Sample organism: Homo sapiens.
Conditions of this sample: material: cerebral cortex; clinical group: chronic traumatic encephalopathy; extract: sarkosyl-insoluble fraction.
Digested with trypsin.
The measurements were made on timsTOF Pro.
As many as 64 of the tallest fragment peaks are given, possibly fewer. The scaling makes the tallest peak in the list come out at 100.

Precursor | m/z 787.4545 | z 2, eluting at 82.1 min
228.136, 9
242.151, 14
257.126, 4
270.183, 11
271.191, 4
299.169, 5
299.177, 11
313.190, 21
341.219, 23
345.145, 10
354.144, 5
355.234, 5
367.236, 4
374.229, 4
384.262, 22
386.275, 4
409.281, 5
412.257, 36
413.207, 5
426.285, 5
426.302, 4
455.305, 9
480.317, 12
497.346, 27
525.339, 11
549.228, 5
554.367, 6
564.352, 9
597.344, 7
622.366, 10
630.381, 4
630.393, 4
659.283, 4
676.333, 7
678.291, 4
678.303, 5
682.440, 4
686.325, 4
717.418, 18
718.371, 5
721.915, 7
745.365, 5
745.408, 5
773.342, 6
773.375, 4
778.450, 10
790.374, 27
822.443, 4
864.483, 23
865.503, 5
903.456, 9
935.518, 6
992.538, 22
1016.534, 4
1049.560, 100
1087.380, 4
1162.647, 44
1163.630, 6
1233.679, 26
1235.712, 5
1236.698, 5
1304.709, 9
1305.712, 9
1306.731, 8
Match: IGVAAIGGAFSEQILK, 99%
PTMs: none
Calculated mass: 1572.8875 Da
Explained intensity: 62%
Bonds covered: 9 of 15
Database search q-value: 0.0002
Protein match: NADP-dependent malic enzyme (ME1, P48163)
Location: 377-392
Peak identities: internal GVA = 228.136, internal QI = 242.151, b3+ = 270.183, internal GVAA = 299.169, b4+ = 341.219, internal QIL = 355.234, a5+ = 384.262, b5+ = 412.257, a6+ = 497.346, b6+ = 525.339, b7-H2O+ = 564.352, y5+ = 630.381, y6+ = 717.418, precursor-H2O++ = 778.450, y7+ = 864.483, y8+ = 935.518, y9+ = 992.538, y10+ = 1049.560, y11+ = 1162.647, y12+ = 1233.679, y13+ = 1304.709, y13+ iso1 = 1305.712